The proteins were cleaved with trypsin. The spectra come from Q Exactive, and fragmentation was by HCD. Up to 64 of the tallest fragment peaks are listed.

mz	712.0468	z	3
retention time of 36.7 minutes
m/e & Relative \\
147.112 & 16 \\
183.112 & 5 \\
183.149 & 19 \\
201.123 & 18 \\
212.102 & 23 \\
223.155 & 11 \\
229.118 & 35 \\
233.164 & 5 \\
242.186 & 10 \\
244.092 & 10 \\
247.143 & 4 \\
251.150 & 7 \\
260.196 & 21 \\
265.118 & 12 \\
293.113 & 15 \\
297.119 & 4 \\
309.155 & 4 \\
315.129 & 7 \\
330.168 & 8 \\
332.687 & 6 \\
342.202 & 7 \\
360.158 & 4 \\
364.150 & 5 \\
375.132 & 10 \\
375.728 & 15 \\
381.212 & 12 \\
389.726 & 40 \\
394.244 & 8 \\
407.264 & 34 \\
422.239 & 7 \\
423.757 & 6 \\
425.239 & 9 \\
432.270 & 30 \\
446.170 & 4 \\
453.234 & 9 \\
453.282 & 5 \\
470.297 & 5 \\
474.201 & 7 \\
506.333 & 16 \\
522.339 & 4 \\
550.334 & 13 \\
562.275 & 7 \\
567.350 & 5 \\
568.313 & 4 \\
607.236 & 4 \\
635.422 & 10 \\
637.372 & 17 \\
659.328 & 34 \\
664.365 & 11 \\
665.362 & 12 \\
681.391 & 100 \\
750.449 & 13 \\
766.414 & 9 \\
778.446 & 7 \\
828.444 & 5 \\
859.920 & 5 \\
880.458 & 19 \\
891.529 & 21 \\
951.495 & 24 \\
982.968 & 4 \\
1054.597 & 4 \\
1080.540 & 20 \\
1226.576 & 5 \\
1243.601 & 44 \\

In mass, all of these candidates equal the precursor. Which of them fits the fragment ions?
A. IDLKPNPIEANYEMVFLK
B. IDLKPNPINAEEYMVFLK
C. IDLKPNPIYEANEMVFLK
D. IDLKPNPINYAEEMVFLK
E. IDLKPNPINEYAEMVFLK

IDLKPNPIYEANEMVFLK, choice C. Series b and y, matched ions: 15 for A, 14 for B, 19 for C, 15 for D and 15 for E.

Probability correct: 0.99
Fragment annotation: b6 at 681.391; y10 at 1243.601; b7(2+) at 389.726; b2 at 229.118; y3 at 407.264; y8 at 951.495; internal PN at 212.102; b8 at 891.529; y2 at 260.196; y9 at 1080.540; y7 at 880.458; a2 at 201.123; y5 at 637.372; y1 at 147.112; y4 at 506.333; internal YE at 293.113; a7 at 750.449; internal YE-CO at 265.118; b7-NH3(2+) at 381.212; b6-NH3 at 664.365; internal NEM at 375.132; internal NE at 244.092; y2-H2O at 242.186; y6 at 766.414; internal PNPI at 422.239; b3 at 342.202; internal EAN at 315.129; internal NEMV at 474.201; b7 at 778.446; b6-NH3(2+) at 332.687; b5 at 567.350; internal LKPN at 453.282; b4 at 470.297; y10-NH3 at 1226.576; internal YEA at 364.150; internal PNP at 309.155; internal EMV at 360.158; internal VF at 247.143; b9 at 1054.597; internal ANEM at 446.170; internal EAN-H2O at 297.119